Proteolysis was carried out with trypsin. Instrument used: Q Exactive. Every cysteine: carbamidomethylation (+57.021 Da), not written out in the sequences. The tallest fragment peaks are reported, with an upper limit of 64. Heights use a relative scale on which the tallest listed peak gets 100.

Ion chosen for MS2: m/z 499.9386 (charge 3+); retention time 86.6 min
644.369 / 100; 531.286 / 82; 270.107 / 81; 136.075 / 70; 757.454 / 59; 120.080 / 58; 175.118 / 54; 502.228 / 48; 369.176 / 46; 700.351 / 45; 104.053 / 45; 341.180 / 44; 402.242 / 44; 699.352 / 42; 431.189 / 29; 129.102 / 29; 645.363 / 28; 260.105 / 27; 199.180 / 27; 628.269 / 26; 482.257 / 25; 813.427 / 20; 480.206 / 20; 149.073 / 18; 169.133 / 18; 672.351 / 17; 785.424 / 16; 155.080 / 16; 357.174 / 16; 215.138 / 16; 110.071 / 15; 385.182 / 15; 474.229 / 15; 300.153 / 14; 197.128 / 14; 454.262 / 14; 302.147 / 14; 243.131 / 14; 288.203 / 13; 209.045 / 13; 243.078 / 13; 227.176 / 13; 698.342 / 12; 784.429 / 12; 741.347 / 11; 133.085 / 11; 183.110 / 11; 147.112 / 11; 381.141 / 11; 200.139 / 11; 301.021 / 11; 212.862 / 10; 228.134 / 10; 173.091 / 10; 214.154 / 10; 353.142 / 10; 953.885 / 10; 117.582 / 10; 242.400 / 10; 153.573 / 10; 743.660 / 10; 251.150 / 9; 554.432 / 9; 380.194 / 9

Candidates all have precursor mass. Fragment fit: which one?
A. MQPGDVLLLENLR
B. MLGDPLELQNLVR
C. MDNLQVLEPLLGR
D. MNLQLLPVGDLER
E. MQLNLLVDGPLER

A - MQPGDVLLLENLR.

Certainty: 0.99
Peak identities: 104.053 immonium M, 175.118 y1, 243.078 b2-NH3, 260.105 b2, 270.107 int(PGD), 288.203 y2, 357.174 int(LEN), 369.176 int(PGDV), 402.242 y3, 482.257 int(PGDVL), 531.286 y4, 628.269 b6, 644.369 y5, 741.347 b7, 757.454 y6